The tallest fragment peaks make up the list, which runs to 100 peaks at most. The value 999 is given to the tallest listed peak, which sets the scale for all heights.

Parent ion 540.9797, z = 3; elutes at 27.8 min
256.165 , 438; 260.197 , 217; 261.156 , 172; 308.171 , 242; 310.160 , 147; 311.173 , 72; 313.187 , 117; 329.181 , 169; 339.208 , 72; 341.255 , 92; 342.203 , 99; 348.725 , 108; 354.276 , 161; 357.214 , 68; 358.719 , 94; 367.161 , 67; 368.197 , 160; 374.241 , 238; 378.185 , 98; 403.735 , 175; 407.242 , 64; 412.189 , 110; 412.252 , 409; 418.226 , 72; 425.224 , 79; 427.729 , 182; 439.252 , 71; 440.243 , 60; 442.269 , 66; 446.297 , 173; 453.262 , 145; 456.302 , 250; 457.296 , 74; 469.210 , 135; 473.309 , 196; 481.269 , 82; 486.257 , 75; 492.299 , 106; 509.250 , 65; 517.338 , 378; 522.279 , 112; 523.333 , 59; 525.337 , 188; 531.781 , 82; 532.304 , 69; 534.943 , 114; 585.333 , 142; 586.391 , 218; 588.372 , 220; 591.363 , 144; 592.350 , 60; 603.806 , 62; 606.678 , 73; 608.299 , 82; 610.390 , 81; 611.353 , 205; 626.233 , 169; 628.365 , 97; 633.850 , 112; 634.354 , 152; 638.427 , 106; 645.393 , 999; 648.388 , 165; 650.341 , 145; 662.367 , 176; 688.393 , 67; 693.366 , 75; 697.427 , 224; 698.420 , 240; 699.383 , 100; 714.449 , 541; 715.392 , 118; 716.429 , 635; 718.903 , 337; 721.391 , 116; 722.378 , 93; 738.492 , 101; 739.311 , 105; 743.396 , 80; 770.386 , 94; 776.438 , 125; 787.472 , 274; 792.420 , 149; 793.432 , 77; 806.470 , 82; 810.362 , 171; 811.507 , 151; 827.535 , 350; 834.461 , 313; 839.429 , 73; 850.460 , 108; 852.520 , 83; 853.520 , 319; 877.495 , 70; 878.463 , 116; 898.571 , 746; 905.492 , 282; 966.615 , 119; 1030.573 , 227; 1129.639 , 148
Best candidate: ALIGHVGWAAGAASVIK (almost certain)
Modifications: none
Calculated mass: 1619.9148 Da
Intensity explained: 38%
Cleavages seen: 13 of 16
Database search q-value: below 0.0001
Annotation:
260.20 y2
446.30 y4
517.34 y5
588.37 y6
645.39 y7
716.43 y8
358.72 y8++
787.47 y9
1030.57 y11
1129.64 y12
633.85 y13++
662.37 y14++
718.90 y15++
492.30 b5
591.36 b6
648.39 b7
834.46 b8
905.49 b9
453.26 b9++
341.26 y3-H2O
628.37 y7-NH3
698.42 y8-H2O
806.47 a8
308.17 IGH internal
329.18 AASV internal
407.24 IGHV internal
634.35 y13++ isotope
Probable co-eluting peptide: ALAIQLVINK, charge 2, m/z 541.85; its peaks: b3 256.17, y2 261.16, y3 374.24, y4 473.31, y5 586.39, b6 610.39, y6 714.45, y7 827.54, y8 898.57

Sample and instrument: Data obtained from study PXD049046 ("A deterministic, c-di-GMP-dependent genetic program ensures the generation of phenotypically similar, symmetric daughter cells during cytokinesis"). Taxonomy: Myxococcus xanthus. Conditions of this sample: material: cells; treatment: biotin 100 µM and cephalexin 35 µg/ml; time: 4 h; medium: 1% CTT liquid medium; extract: streptavidin enrichment of biotinylated proteins, on-bead tryptic digest. Digest: trypsin. For these measurements the instrument was Orbitrap Exploris 480 and fragmentation was done by HCD.